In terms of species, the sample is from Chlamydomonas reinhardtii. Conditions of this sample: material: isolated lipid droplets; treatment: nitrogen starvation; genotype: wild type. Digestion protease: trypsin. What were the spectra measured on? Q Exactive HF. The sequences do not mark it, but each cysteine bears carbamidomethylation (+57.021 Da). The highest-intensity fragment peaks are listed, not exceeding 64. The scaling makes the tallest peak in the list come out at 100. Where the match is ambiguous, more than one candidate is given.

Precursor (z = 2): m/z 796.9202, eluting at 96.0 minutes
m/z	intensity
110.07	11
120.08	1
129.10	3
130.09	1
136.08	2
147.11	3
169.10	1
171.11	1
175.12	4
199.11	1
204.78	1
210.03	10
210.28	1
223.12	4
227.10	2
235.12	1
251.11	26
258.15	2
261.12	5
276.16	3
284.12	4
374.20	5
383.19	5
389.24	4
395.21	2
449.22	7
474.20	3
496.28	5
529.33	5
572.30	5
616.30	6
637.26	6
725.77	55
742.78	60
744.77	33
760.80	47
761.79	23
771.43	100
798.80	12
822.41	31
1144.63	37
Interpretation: [Acetyl]-AHPTPYLPEGVLEK, 0.90
Modified residues: acetylation on the N-terminus
Calculated monoisotopic mass: 1591.8246 Da
Error: +0.8 ppm
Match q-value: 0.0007
Annotated peaks:
y7	771.43
y10	1144.63
b7	822.41
b2	251.11
imm H	110.07
b4	449.22
int PEGV	383.19
int PEGVL	496.28
int PY	261.12
a2	223.12
int PEG	284.12
y3	389.24
y1	147.11
y2	276.16
y1-H2O	129.10
int PE	227.10
y2-H2O	258.15
imm Y	136.08
int PT-CO	171.11
y1-NH3	130.09
int PT	199.11
int HP	235.12